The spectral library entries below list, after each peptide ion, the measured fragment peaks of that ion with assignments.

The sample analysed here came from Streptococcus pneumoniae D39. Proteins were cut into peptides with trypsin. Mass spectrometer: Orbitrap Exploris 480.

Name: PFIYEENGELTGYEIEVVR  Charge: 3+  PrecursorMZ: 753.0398
159.091   10
175.119   40 (y1)
183.112   13
193.096   9
197.128   12
217.134   16 (a2)
227.380   13
227.404   14
245.128   37 (b2)
274.187   10 (y2)
293.113   10
310.176   10
339.166   34
358.214   14 (b3)
373.254   10 (y3)
379.159   10
452.255   15
480.260   16
502.298   23 (y4)
532.452   10
550.777   30
582.775   20
586.329   61
615.378   32 (y5)
623.247   9
633.293   10
640.307   9
661.276   14
670.929   14
677.271   11
678.259   17
697.948   17
710.274   13
715.279   24
721.867   100
735.380   24
736.364   24
744.435   40 (y6)
745.412   15
907.480   25 (y7)
908.496   12
963.476   29
964.514   81 (y8)
966.515   14
1027.486   21
1065.553   46 (y9)
1077.539   10
1079.463   30 (b9)
1178.635   12 (y10)
Confidence in the match: firm

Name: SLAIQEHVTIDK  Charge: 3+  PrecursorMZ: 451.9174
147.113   12 (y1)
157.133   36
167.576   4
173.128   100 (a2)
185.129   8
187.144   3
201.123   21 (b2)
227.404   5
262.140   12 (y2)
305.001   3
337.891   3
338.882   33
354.870   9
355.868   17
356.895   40
363.029   4
372.881   9
373.881   25
373.950   6
374.904   63
395.171   3 (QEH internal)
410.836   4
415.864   21
416.860   27
423.296   5
433.823   6
434.870   13
456.893   6
467.241   5
476.264   16
476.741   15 (y8-NH3 2+)
533.574   3
536.263   4
541.798   8 (y9 2+)
542.293   5
575.344   7 (y5)
577.316   15 (y10 2+)
678.355   6
712.401   9 (y6)
841.442   12 (y7)
951.511   5
952.485   11
969.502   13 (y8)
Confidence in the match: firm

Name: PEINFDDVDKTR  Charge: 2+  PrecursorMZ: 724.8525
175.120   13 (y1)
196.075   6
199.108   51 (a2)
227.102   100 (b2)
227.391   10
228.135   6 (IN internal)
272.136   7
276.168   8 (y2)
340.188   15 (b3)
404.262   29 (y3)
409.205   7
439.288   6
454.229   7 (b4)
555.272   13 (y9 2+)
612.304   8
618.360   18 (y5)
716.335   10 (b6)
733.383   29 (y6)
848.404   39 (y7)
849.418   8
995.484   36 (y8)
1092.507   16 (y9-NH3)
1109.521   84 (y9)
1120.483   11
1205.602   9 (y10-NH3)
1222.612   46 (y10)
1334.602   8 (y11-NH3)
1351.651   10 (y11)
Confidence in the match: firm